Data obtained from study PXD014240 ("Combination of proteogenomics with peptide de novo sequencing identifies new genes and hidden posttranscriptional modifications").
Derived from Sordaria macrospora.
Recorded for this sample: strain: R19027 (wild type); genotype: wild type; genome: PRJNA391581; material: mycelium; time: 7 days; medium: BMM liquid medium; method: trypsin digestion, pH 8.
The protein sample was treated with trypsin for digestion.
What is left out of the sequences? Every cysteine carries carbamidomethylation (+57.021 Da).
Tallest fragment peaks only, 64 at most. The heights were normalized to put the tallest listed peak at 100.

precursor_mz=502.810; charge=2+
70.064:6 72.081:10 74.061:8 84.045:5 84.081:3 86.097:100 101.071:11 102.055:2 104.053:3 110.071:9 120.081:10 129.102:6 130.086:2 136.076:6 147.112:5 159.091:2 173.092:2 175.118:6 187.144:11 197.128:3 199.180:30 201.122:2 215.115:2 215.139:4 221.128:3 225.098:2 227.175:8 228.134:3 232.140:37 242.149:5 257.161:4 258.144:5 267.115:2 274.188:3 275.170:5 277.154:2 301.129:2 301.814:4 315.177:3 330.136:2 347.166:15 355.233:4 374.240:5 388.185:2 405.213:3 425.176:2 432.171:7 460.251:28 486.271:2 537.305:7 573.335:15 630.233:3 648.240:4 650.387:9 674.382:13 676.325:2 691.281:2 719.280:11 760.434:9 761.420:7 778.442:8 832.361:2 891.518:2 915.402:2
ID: LLQLYVQK 0.99
Modified residues: none
Calculated mass: 1003.6066 Da
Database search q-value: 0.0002
Residues the ladder does not order: none
Peak labels: immonium V 72.081, immonium Q-NH3 84.045, immonium K-NH3 84.081, immonium L/I 86.097, immonium Q 101.071, y1-H2O 129.102, y1-NH3 130.086, immonium Y 136.076, y1 147.112, a2 199.180, b2 227.175, internal VQ 228.134, internal LQ 242.149, y2-H2O 257.161, y2-NH3 258.144, y2 275.170, internal LY 277.154, b3 355.233, y3 374.240, internal QLY 405.213, y4 537.305, y5 650.387, y6-NH3 761.420, y6 778.442, y7 891.518
Apparently also in the isolation window: MYHSEAITLLDGR, 3+, precursor 502.58. Ions: y1 175.118, y2 232.140, y3 347.166, b3 432.171, y4 460.251, y5 573.335, b5 648.240, y6 674.382, b6 719.280, b7 832.361